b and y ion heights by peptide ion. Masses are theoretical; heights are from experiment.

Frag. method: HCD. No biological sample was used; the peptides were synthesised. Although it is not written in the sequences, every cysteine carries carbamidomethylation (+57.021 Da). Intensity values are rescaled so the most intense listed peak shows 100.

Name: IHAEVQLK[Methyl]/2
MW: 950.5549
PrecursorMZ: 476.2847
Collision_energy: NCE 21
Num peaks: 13
161.128 2 y1
251.150 56 b2
274.213 1 y2
322.187 8 b3
402.271 1 y3
419.743 89 y7^2
451.230 2 b4
501.340 5 y4
630.382 11 y5
678.357 1 b6
701.419 100 y6
791.441 1 b7
838.478 2 y7

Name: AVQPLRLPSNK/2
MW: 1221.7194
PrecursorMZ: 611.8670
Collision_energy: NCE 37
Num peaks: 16
147.113 10 y1
171.113 25 b2
261.156 7 y2
299.171 7 b3
348.188 3 y3
445.241 18 y4
462.785 14 y8^2
509.308 9 b5
558.325 4 y5
665.409 8 b6
714.426 5 y6
827.510 6 y7
924.562 100 y8
962.578 3 b9
1052.621 13 y9
1076.621 4 b10

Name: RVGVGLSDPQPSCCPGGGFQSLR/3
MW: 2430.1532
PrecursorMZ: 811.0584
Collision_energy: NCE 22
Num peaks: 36
175.119 4 y1
256.177 2 b2
375.235 4 y3
412.267 2 b4
441.246 3 b9^2
459.743 23 y9^2
505.275 8 b10^2
539.759 10 y10^2
553.801 4 b11^2
582.372 6 b6
597.317 4 b12^2
619.774 6 y11^2
669.404 5 b7
677.333 10 b13^2
707.383 4 y6
711.816 100 y13^2
757.348 26 b14^2
764.405 3 y7
784.431 36 b8
821.426 6 y8
824.372 24 y15^2
834.385 3 b16^2
881.484 2 b9
881.885 3 y16^2
891.406 2 b18^2
918.479 49 y9
925.401 3 y17^2
964.941 2 b19^2
1009.543 63 b10
1028.970 2 b20^2
1078.510 9 y10
1193.627 3 b12
1238.541 4 y11
1353.658 4 b13
1422.625 15 y13
1513.689 4 b14

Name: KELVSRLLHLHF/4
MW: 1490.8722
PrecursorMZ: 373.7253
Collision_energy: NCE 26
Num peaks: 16
166.086 100 y1
277.148 14 y4^2
303.145 29 y2
359.557 14 b9^3
371.229 14 b3
374.557 14 y9^3
412.252 43 y10^3
416.229 43 y3
442.938 29 b11^3
455.266 29 y11^3
470.297 29 b4
511.798 71 y8^2
538.832 29 b9^2
553.288 14 y4
561.333 57 y9^2
595.374 43 b10^2

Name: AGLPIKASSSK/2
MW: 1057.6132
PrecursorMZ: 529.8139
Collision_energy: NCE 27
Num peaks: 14
147.113 3 y1
234.145 2 y2
242.150 8 b3
339.203 1 b4
408.209 2 y4
409.243 100 y8^2
452.287 1 b5
465.785 11 y9^2
479.246 5 y5
494.295 6 y10^2
607.341 8 y6
720.425 4 y7
817.478 40 y8
912.515 2 b10

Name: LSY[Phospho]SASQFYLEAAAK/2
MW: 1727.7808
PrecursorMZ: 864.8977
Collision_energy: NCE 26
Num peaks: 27
147.113 9 y1
201.123 15 b2
218.150 25 y2
289.187 23 y3
360.224 37 y4
444.153 33 b3
489.267 32 y5
531.185 27 b4
602.222 19 b5
602.351 38 y6
689.254 8 b6
764.840 11 y13^2
765.414 59 y7
808.356 35 y14^2
817.313 13 b7
912.483 82 y8
964.381 14 b8
1040.541 45 y9
1127.573 100 y10
1198.610 43 y11
1240.529 6 b10
1285.642 52 y12
1369.571 4 b11
1440.608 4 b12
1511.645 2 b13
1528.672 17 y13
1615.704 2 y14

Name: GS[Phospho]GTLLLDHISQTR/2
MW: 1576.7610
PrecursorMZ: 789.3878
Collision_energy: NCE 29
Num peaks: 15
175.119 9 y1
276.167 6 y2
404.225 8 y3
485.259 10 y8^2
491.257 48 y4
541.801 28 y9^2
598.343 26 y10^2
604.341 21 y5
648.867 6 y11^2
677.378 25 y12^2
741.400 66 y6
856.427 94 y7
969.511 100 y8
1082.595 52 y9
1195.679 9 y10